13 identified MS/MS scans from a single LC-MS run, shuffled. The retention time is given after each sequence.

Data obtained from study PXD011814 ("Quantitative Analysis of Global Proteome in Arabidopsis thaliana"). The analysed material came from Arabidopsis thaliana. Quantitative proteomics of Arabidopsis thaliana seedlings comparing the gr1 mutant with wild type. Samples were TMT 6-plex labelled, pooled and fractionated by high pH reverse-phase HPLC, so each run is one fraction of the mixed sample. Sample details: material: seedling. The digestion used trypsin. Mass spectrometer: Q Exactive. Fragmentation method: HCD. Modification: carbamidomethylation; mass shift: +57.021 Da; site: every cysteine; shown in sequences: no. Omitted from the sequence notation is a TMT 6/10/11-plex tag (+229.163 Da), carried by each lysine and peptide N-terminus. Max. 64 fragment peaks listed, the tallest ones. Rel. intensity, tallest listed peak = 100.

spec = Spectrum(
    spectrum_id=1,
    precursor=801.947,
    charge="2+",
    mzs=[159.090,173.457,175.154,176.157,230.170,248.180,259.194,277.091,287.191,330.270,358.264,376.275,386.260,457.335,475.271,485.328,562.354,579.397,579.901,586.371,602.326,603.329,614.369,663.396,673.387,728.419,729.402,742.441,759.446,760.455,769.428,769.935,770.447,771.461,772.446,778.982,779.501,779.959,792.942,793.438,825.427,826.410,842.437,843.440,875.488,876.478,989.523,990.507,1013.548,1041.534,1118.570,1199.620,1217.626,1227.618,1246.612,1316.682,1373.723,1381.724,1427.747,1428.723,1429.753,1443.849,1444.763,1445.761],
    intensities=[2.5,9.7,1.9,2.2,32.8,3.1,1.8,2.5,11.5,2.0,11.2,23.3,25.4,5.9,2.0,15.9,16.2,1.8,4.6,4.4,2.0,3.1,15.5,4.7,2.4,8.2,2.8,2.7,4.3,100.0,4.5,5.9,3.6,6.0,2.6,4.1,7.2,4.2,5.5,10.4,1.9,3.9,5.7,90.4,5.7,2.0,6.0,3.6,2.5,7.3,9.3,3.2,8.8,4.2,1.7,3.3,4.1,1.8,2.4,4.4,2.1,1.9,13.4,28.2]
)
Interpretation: GVVENDPTWK
Match confidence: confident, 99%
Annotation:
760.455,y_4+
843.440,b_6+
230.170,whole tag
386.260,b_2+
376.275,y_1+
562.354,y_2+
485.328,b_3+
614.369,b_4+
287.191,b_1+
358.264,a_2+
793.438,precursor-NH3++
1118.570,y_7+
1217.626,y_8+
728.419,b_5+
1041.534,b_8+
989.523,y_6+
457.335,a_3+
875.488,y_5+
792.942,precursor-H2O++
663.396,y_3+
586.371,a_4+
1227.618,b_9+
826.410,b_6-NH3+
1199.620,y_8-H2O+
742.441,y_4-H2O+
1013.548,a_8+
159.090,Imm-W
825.427,b_6-H2O+
259.194,a_1+
Eluted at 22.4 min

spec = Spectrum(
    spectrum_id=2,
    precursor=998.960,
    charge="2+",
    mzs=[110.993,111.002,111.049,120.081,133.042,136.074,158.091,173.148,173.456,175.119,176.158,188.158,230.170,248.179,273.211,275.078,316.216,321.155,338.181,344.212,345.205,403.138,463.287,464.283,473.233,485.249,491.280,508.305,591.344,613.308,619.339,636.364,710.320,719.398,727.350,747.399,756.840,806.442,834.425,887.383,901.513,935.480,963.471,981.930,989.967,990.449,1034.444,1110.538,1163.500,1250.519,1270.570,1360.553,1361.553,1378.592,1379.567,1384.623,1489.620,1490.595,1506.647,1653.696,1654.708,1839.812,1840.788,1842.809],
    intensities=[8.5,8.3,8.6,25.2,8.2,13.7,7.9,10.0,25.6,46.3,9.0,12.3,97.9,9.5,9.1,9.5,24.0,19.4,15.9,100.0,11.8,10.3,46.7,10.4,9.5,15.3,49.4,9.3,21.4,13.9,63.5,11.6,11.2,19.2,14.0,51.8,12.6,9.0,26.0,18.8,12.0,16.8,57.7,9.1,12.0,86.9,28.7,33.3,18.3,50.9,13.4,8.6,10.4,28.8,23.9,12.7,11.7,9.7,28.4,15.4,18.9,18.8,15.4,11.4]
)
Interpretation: NFQQSEFCNQFYR
Match confidence: confident, 99%
Annotation:
344.212,b_1+
230.170,whole tag
990.449,precursor-NH3++
619.339,b_3+
963.471,b_6+
747.399,b_4+
1250.519,y_9+
491.280,b_2+
463.287,a_2+
175.119,y_1+
1110.538,b_7+
1378.592,y_10+
1034.444,y_7+
1506.647,y_11+
834.425,b_5+
120.081,Imm-F
316.216,a_1+
591.344,a_3+
321.155,y_2-NH3+
719.398,a_4+
1654.708,y_12+ iso1
887.383,y_6+
1163.500,y_8+
935.480,a_6+
338.181,y_2+
1653.696,y_12+
485.249,y_3+
727.350,y_5+
613.308,y_4+
136.074,Imm-Y
1270.570,b_8+
1384.623,b_9+
989.967,precursor-H2O++
1489.620,y_11-NH3+
710.320,y_5-NH3+
1361.553,y_10-NH3+
403.138,internal-CNQ
275.078,internal-CN
1360.553,y_10-H2O+
133.042,Imm-C(cam)
158.091,y_1-NH3+
Eluted at 26.6 min

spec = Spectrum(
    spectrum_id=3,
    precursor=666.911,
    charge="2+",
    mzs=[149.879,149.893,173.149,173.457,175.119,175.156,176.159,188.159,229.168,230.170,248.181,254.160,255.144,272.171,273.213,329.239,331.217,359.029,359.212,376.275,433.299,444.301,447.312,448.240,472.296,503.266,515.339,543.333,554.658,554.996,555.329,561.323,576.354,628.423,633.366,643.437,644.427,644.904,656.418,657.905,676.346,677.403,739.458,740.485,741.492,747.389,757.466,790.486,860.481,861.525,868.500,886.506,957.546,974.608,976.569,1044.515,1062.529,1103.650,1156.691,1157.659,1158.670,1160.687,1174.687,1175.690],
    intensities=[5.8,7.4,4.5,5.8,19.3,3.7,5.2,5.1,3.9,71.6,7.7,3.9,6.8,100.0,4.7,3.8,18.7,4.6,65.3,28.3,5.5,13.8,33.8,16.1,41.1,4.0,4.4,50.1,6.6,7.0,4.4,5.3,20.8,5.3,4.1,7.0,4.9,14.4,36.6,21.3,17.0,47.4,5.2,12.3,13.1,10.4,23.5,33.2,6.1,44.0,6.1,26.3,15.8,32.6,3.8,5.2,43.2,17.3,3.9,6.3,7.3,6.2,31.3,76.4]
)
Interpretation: EIALTEAK
Match confidence: confident, 99%
Annotation:
230.170,whole tag
359.212,b_1+
543.333,b_3+
677.403,y_4+
861.525,y_6+
472.296,b_2+
656.418,b_4+
447.312,y_2+
790.486,y_5+
974.608,y_7+
376.275,y_1+
886.506,b_6+
757.466,b_5+
657.905,precursor-H2O++
576.354,y_3+
331.217,a_1+
957.546,b_7+
444.301,a_2+
868.500,b_6-H2O+
628.423,a_4+
739.458,b_5-H2O+
515.339,a_3+
Eluted at 22.3 min

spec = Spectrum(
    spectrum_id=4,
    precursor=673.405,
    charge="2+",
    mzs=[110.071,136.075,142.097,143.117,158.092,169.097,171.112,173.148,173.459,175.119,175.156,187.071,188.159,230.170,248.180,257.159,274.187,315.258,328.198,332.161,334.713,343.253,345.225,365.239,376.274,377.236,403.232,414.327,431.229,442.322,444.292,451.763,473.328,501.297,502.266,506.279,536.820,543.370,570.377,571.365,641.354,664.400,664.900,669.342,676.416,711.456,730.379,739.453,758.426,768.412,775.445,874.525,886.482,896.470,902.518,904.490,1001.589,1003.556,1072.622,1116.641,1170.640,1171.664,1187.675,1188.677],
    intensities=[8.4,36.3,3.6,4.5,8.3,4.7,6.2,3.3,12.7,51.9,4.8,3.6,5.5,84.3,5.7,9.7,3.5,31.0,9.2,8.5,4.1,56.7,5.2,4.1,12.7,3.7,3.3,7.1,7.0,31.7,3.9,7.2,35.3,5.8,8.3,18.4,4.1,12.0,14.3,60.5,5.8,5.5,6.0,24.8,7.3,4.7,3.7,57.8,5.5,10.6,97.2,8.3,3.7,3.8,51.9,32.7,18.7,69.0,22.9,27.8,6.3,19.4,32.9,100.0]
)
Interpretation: LVEPAYVAVR
Match confidence: confident, 99%
Annotation:
775.445,y_7+
230.170,whole tag
1003.556,y_9+
571.365,b_3+
739.453,b_5+
343.253,b_1+
175.119,y_1+
902.518,b_6+
136.075,Imm-Y
904.490,y_8+
442.322,b_2+
315.258,a_1+
1072.622,b_8+
1001.589,b_7+
543.370,a_3+
257.159,y_2-NH3+
328.198,y_3-NH3+
332.161,internal-PAY
158.092,y_1-NH3+
502.266,internal-PAYVA
874.525,a_6+
414.327,a_2+
431.229,internal-PAYV
171.112,internal-VA
664.900,precursor-H2O++ iso1
664.400,precursor-H2O++
758.426,y_7-NH3+
345.225,y_3+
169.097,internal-PA
711.456,a_5+
143.117,internal-VA-CO
444.292,y_4+
886.482,y_8-H2O+
274.187,y_2+
Eluted at 24.8 min

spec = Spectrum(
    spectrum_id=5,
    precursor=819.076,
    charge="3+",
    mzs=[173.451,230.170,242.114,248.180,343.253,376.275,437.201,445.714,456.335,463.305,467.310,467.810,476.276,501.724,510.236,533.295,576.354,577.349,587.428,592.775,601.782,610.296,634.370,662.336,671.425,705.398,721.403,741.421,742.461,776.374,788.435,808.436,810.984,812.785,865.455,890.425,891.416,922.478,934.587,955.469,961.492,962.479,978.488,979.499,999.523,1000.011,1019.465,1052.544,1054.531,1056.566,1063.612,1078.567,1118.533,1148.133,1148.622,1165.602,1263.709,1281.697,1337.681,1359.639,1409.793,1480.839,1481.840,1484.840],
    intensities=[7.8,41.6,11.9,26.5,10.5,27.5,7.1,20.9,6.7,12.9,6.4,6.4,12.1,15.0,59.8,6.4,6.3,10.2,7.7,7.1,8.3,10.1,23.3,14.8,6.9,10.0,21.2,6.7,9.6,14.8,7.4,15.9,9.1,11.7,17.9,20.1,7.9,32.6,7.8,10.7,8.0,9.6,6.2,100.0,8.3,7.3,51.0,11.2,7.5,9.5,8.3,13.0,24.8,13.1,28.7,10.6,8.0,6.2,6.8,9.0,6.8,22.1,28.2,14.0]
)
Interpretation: M[Oxidation]VGENNEVTASVGGGSSGNSK
Match confidence: confident, 99%
Annotation:
979.499,y_9+
1019.465,b_7+
230.170,whole tag
922.478,y_8+
376.275,y_1+
1118.533,b_8+
634.370,y_4+
721.403,y_5+
890.425,b_6+
865.455,y_7+
808.436,y_6+
776.374,b_5+
662.336,b_4+
1078.567,y_10+
463.305,y_2+
476.276,b_2+
955.469,b_7-CH4SO+
1165.602,y_11+
577.349,y_3+
962.479,y_9-NH3+
1359.639,b_11-H2O+
961.492,y_9-H2O+
1054.531,b_8-CH4SO+
1337.681,y_13+
533.295,b_3+
Likely interfering peptide: KAFEEAEK/2 at m/z 819.99, with y_3+ 576.354, y_4+ 705.398, y_7+ 1052.544, b_5+ 1063.612
Eluted at 18.3 min

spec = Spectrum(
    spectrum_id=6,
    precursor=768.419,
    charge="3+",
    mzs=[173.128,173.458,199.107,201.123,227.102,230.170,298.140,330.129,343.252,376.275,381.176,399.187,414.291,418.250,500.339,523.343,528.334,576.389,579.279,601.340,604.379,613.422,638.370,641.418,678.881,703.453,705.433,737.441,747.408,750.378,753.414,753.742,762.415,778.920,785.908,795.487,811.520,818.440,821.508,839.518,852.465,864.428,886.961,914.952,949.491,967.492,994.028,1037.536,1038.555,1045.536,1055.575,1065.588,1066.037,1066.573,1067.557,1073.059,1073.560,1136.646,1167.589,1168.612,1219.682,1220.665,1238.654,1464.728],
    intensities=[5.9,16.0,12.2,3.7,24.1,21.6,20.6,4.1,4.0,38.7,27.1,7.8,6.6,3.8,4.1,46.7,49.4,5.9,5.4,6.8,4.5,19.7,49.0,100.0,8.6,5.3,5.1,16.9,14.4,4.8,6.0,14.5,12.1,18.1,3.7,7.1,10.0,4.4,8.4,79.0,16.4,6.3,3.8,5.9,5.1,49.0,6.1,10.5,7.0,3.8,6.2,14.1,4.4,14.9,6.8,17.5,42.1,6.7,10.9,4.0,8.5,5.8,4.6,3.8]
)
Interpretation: LANIPTPEATVDDVDFK
Match confidence: confident, 99%
Annotation:
641.418,b_4+
839.518,b_6+
528.334,b_3+
638.370,y_3+
967.492,y_6+
523.343,y_2+
376.275,y_1+
227.102,internal-PE
230.170,whole tag
298.140,internal-PEA
613.422,a_4+
737.441,y_4+
852.465,y_5+
199.107,internal-PT
762.415,precursor-H2O+++
811.520,a_6+
1219.682,b_10-H2O+
821.508,b_6-H2O+
399.187,internal-TPEA
1136.646,b_9+
414.291,b_2+
173.128,internal-TV-CO
1220.665,b_10-NH3+
1238.654,y_9+
330.129,internal-VDD
500.339,a_3+
343.252,b_1+
1464.728,y_11+
201.123,internal-TV
Eluted at 31.9 min

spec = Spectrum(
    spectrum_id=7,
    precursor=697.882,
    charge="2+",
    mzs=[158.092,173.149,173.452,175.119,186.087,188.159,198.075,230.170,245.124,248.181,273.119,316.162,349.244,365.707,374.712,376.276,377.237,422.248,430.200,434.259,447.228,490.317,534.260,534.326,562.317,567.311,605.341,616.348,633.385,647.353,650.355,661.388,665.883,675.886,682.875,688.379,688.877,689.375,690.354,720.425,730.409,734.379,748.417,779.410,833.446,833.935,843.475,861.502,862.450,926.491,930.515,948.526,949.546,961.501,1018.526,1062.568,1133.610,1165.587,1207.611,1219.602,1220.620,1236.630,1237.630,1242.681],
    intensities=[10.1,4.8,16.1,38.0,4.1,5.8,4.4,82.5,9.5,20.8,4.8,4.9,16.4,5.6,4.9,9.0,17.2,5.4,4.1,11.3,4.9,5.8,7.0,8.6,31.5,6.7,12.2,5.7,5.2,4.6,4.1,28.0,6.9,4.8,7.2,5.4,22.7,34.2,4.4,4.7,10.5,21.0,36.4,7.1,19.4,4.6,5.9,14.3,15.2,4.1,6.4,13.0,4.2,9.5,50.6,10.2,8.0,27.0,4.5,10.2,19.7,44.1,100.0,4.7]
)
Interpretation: FGQVSISNASR
Match confidence: confident, 99%
Annotation:
230.170,whole tag
1018.526,y_10+
175.119,y_1+
748.417,b_5+
689.375,precursor-NH3++
562.317,b_3+
661.388,b_4+
688.877,precursor-H2O++
734.379,y_7+
833.446,y_8+
377.237,b_1+
349.244,a_1+
861.502,b_6+
948.526,b_7+
434.259,b_2+
730.409,b_5-H2O+
1062.568,b_8+
158.092,y_1-NH3+
245.124,y_2-NH3+
961.501,y_9+
534.326,a_3+
1133.610,b_9+
534.260,y_5+
930.515,b_7-H2O+
316.162,y_3-NH3+
447.228,y_4+
273.119,internal-SNA
720.425,a_5+
647.353,y_6+
430.200,y_4-NH3+
186.087,internal-GQ
Eluted at 21.6 min

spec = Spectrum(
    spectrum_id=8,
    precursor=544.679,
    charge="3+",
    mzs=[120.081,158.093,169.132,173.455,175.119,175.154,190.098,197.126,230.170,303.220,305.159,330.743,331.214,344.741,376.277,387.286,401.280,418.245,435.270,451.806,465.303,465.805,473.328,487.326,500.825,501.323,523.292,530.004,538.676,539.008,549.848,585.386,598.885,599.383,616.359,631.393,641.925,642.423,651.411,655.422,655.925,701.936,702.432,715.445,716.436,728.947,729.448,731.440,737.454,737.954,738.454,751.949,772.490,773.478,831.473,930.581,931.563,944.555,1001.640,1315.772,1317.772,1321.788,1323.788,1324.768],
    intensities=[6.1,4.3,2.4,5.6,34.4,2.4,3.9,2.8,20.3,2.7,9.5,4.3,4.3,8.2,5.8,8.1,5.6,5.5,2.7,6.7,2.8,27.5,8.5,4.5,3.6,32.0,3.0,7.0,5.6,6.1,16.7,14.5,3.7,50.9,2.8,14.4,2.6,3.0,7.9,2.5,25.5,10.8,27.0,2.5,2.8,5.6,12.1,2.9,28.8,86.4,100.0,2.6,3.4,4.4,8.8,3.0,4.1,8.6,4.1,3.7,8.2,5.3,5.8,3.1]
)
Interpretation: TKIEAPVLFR
Match confidence: confident, 99%
Annotation:
599.383,b_7++
175.119,y_1+
501.323,b_5++
465.805,b_4++
702.432,y_6+
655.925,b_8++
230.170,whole tag
549.848,b_6++
631.393,y_5+
305.159,y_2-NH3+
831.473,y_7+
944.555,y_8+
344.741,b_2++
651.411,y_9++
539.008,precursor-NH3+++
120.081,Imm-F
401.280,b_3++
538.676,precursor-H2O+++
418.245,y_3-NH3+
158.093,y_1-NH3+
331.214,b_1+
1001.640,b_5+
197.126,internal-PV
303.220,a_1+
435.270,y_3+
169.132,internal-PV-CO
Eluted at 25.6 min

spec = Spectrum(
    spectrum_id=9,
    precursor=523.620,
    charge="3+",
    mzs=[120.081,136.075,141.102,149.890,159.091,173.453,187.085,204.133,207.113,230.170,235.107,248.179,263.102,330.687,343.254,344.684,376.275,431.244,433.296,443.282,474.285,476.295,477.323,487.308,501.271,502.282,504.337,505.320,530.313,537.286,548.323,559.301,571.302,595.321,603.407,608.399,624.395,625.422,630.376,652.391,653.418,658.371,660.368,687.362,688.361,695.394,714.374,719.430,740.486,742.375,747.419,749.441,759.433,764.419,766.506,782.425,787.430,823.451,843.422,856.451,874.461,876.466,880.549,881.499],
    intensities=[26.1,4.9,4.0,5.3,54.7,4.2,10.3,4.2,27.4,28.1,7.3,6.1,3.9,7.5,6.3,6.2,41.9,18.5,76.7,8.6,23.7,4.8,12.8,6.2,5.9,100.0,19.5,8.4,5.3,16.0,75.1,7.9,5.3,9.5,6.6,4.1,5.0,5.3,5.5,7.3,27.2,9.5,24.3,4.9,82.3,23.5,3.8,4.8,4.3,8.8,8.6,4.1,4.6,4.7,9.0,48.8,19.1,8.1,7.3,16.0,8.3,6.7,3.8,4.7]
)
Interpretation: SNAWVSFDGK
Match confidence: confident, 99%
Annotation:
502.282,b_3+
688.361,b_4+
433.296,y_2+
548.323,y_3+
159.091,Imm-W
782.425,y_5+
376.275,y_1+
230.170,whole tag
207.113,internal-SF-CO
120.081,Imm-F
660.368,a_4+
474.285,a_3+
695.394,y_4+
787.430,b_5+
431.244,b_2+
856.451,b_6-H2O+
874.461,b_6+
235.107,internal-SF
530.313,y_3-H2O+
881.499,y_6+
764.419,y_5-H2O+
759.433,a_5+
263.102,internal-FD
Eluted at 27.7 min

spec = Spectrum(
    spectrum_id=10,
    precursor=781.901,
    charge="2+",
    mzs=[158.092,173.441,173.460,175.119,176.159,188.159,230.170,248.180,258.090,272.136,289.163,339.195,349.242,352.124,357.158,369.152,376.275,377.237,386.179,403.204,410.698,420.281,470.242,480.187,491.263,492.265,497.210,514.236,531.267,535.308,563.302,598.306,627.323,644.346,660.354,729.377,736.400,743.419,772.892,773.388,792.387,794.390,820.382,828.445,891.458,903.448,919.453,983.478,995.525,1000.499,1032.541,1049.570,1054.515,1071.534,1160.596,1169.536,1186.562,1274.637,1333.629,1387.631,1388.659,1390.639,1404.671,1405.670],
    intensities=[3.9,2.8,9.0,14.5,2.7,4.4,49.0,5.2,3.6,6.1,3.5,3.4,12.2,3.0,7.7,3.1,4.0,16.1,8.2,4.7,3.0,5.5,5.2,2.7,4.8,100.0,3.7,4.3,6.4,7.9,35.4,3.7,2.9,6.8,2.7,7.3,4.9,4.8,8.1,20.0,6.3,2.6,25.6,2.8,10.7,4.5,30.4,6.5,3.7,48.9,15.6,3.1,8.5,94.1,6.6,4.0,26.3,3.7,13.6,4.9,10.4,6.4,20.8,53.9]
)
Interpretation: FDAPCVLQNNR
Match confidence: confident, 99%
Annotation:
492.265,b_2+
1071.534,y_9+
230.170,whole tag
1000.499,y_8+
563.302,b_3+
919.453,b_6+
1186.562,y_10+
820.382,b_5+
773.388,precursor-NH3++
377.237,b_1+
1032.541,b_7+
175.119,y_1+
349.242,a_1+
891.458,a_6+
1054.515,y_9-NH3+
386.179,y_3-NH3+
772.892,precursor-H2O++
535.308,a_3+
357.158,internal-PCV
644.346,y_5+
1160.596,b_8+
983.478,y_8-NH3+
531.267,y_4+
792.387,a_5+
272.136,y_2-NH3+
470.242,internal-PCVL
743.419,y_6+
403.204,y_3+
903.448,y_7+
514.236,y_4-NH3+
1169.536,y_10-NH3+
158.092,y_1-NH3+
1274.637,b_9+
258.090,internal-PC
289.163,y_2+
627.323,y_5-NH3+
660.354,b_4+
Eluted at 24.0 min

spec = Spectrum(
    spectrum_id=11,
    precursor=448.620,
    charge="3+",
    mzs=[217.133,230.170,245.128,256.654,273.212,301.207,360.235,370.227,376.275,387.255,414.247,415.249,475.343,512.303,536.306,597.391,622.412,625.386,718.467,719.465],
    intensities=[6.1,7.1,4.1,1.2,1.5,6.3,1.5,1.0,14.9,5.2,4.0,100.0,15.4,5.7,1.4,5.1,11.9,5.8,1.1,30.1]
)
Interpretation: ANPLPFVK
Match confidence: confident, 99%
Annotation:
415.249,b_2+
719.465,y_4+
475.343,y_2+
376.275,y_1+
622.412,y_3+
230.170,whole tag
301.207,b_1+
217.133,internal-PF-CO
625.386,b_4+
512.303,b_3+
387.255,a_2+
597.391,a_4+
245.128,internal-PF
273.212,a_1+
360.235,y_4++
Eluted at 27.8 min

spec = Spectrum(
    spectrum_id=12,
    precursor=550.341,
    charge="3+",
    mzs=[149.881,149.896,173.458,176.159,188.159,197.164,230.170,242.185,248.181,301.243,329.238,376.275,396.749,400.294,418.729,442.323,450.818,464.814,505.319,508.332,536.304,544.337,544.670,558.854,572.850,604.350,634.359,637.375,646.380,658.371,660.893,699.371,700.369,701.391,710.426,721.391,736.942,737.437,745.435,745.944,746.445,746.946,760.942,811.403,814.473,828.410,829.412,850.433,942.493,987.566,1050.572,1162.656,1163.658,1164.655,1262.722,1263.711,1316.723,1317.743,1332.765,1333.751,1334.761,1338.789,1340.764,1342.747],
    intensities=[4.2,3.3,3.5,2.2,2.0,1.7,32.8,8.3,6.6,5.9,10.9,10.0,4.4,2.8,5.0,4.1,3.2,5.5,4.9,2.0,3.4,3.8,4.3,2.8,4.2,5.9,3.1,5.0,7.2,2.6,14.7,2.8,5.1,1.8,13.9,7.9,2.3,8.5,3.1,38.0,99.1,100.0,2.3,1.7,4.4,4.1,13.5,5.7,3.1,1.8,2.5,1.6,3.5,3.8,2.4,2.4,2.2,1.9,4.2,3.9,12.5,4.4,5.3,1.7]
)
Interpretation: VIKESEEK
Match confidence: confident, 99%
Annotation:
230.170,whole tag
660.893,y_7++
329.238,b_1+
376.275,y_1+
721.391,y_4+
301.243,a_1+
604.350,y_6++
850.433,y_5+
464.814,b_4++
637.375,b_7++
505.319,y_2+
544.670,precursor-NH3+++
572.850,b_6++
442.323,b_2+
544.337,precursor-H2O+++
634.359,y_3+
400.294,b_3++
508.332,b_5++
Eluted at 17.0 min

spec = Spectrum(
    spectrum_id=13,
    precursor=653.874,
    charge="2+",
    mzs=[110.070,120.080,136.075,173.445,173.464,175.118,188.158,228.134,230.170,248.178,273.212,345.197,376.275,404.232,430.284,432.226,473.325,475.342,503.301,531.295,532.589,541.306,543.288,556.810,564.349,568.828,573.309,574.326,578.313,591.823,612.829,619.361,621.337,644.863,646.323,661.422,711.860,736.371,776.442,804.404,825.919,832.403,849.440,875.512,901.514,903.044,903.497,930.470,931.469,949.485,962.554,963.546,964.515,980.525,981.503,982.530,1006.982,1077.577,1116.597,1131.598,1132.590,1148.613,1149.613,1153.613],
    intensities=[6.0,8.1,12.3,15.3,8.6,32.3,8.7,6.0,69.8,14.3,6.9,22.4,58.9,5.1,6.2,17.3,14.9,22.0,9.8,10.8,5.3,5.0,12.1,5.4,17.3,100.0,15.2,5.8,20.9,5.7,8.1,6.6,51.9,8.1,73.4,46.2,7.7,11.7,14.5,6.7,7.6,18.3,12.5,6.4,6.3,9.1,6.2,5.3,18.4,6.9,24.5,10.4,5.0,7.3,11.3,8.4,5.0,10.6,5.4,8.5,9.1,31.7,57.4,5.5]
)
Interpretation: DSVDWVK
Match confidence: confident, 99%
Annotation:
646.323,b_4+
230.170,whole tag
376.275,y_1+
661.422,y_3+
962.554,y_6+
345.197,b_1+
475.342,y_2+
931.469,b_6+
832.403,b_5+
432.226,b_2+
776.442,y_4+
531.295,b_3+
503.301,a_3+
644.863,precursor-H2O++
804.404,a_5+
875.512,y_5+
404.232,a_2+
Eluted at 24.2 min